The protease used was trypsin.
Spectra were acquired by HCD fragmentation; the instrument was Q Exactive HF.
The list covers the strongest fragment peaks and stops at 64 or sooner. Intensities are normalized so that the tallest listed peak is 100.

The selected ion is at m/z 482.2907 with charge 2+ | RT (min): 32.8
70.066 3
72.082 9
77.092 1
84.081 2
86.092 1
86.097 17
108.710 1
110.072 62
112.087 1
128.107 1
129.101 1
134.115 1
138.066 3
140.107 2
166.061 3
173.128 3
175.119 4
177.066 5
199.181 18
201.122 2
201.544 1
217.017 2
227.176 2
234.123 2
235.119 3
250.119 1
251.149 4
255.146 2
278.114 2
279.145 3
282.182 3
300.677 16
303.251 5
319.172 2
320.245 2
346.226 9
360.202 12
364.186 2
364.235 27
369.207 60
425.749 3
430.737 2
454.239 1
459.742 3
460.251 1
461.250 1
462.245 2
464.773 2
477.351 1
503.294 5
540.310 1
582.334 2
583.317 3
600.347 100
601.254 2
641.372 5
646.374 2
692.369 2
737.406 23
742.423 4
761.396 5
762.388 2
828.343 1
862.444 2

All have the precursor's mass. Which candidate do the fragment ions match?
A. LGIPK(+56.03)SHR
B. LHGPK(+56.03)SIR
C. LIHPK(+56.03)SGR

Answer: C
b and y ion matches: 2 for A, 3 for B and 10 for C.

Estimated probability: 90%
Assignments:
mz,ion
175.119,y1
319.172,y3
503.294,y4
600.347,y5
300.677,y5^2
737.406,y6
369.207,y6^2
425.749,y7^2
227.176,b2
364.235,b3
582.334,y5-H2O
583.317,y5-NH3
360.202,y6-H2O^2
346.226,b3-H2O
199.181,a2
235.119,int(HP)
251.149,int(IH)
282.182,int(PK(+56.03))
70.066,immonium P
86.097,immonium L/I
110.072,immonium H
112.087,immonium R-NH3